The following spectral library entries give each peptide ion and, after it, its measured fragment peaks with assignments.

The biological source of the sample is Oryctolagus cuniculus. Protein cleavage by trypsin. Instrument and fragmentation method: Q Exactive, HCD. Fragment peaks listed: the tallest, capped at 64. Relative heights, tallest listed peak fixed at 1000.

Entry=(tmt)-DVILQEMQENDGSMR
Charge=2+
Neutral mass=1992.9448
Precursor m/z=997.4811
m/z	RelativeIntensity	Ion
104.053	143	imm(M)
108.344	75
119.371	84
124.927	78
135.765	88
175.119	292	y1
192.624	75
228.598	95
230.170	268	intact tag
251.121	91
273.212	147
329.558	98
345.197	662	b1
416.270	277	a2
444.265	546	b2
450.213	1000	y4
529.356	202	a3
557.350	431	b3
670.431	307	b4
710.884	100
798.494	282	b5
859.463	91
890.641	113
927.537	153	b6
1067.422	176	y9
1100.198	108
1140.355	100
1189.935	98
1306.840	100
1324.524	152	y11
1437.601	254	y12
1551.679	144
1835.821	134
1836.810	259
2021.868	131
Estimated confidence: 99%

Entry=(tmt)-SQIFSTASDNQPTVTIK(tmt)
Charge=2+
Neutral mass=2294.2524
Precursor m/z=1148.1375
m/z	RelativeIntensity	Ion
104.728	237
124.018	220
125.244	221
125.702	222
179.670	245
224.604	245
230.170	845	intact tag
238.096	304
266.919	246
272.637	266
306.072	254
317.202	388	b1
376.276	1000	y1
381.213	261
393.628	245
428.025	247
428.596	237
434.523	250
445.261	951	b2
473.763	309
484.377	278
511.817	256
530.351	557	a3
558.345	609	b3
576.887	253
590.408	636	y3
604.156	269
633.061	265
705.410	429	b4
716.692	258
718.706	276
790.163	362
887.578	523	y6
893.493	379	b6
1066.381	303
1213.344	349
1280.620	301
1749.959	283
2070.525	373
Estimated confidence: 99%

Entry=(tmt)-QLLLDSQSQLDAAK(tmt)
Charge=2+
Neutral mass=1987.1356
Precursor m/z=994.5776
m/z	RelativeIntensity	Ion
132.294	118
145.060	107
163.477	120
230.170	1000	intact tag
235.317	138
238.945	128
247.196	183
304.774	125
330.233	247	a1
358.228	831	b1
376.276	364	y1
447.312	361	y2
471.312	568	b2
476.146	128
518.349	426	y3
584.396	424	b3
633.375	170	y4
697.481	227	b4
790.075	160
812.503	356	b5
874.515	145	y6
956.841	143
1131.301	130
1176.634	162	y9
1261.756	148
1404.734	147	y11
1454.184	155
1712.645	149
1834.020	213
1853.355	157
1958.063	147
Estimated confidence: 99%

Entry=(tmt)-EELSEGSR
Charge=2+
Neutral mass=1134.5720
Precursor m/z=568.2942
m/z	RelativeIntensity	Ion
102.055	210	imm(E)
112.087	195	imm(R-NH3)
113.071	29
115.087	83
116.071	201
134.076	30
157.108	31	y1-H2O
158.092	378	y1-NH3
175.119	1000	y1
186.153	56
188.160	67
199.071	44	int SE-H2O
201.123	33	int LS
202.118	29
215.139	29	int EL-CO
217.081	83	int SE
230.170	367	intact tag
241.129	29
243.134	37	int EL
245.124	99	y2-NH3
262.151	36	y2
269.123	81
284.135	64
287.135	94
287.191	37
302.145	134	y3-NH3
304.161	33
319.172	283	y3
331.218	79	a1
359.212	115	b1
388.239	54
431.281	29
460.260	49	a2
488.255	272	b2
503.266	293
535.250	35	y5
553.289	37
559.287	163	precursor-H2O(2+)
573.344	36	a3
601.339	133	b3
632.308	211
633.318	283
648.331	120	y6
660.376	32	a4
670.360	65	b4-H2O
688.370	139	b4
691.346	93
701.327	81
719.340	269
777.375	95	y7
789.421	38	a5
804.429	105
817.414	82	b5
832.422	72
874.436	102	b6
906.420	113
933.471	32
960.431	66
961.455	110
962.443	68
963.432	96
977.452	236
978.453	492
980.461	396
Estimated confidence: 99%

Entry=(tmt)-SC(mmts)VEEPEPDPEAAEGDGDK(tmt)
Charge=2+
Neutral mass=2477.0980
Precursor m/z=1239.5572
m/z	RelativeIntensity	Ion
102.729	97
104.529	93
104.804	99
134.976	91
176.160	153
186.448	96
197.594	95
227.102	171	int EP
227.815	116
230.170	1000	intact tag
254.946	105
267.713	105
317.202	251	b1
376.274	730	y1
439.181	164	int PEPD
466.198	486	b2
469.887	113
537.271	323	a3
548.324	860	y3
550.207	123
565.266	330	b3
666.314	142	a4
694.310	822	b4
720.371	301	y5
731.440	124
795.356	280	a5
823.352	651	b5
920.403	215	b6
1201.840	131
1217.583	907	y10
1261.516	343	b9
1430.654	147
1448.821	120
1609.208	142
1697.124	139
1829.185	138
2152.939	169
2351.821	171
Estimated confidence: 99%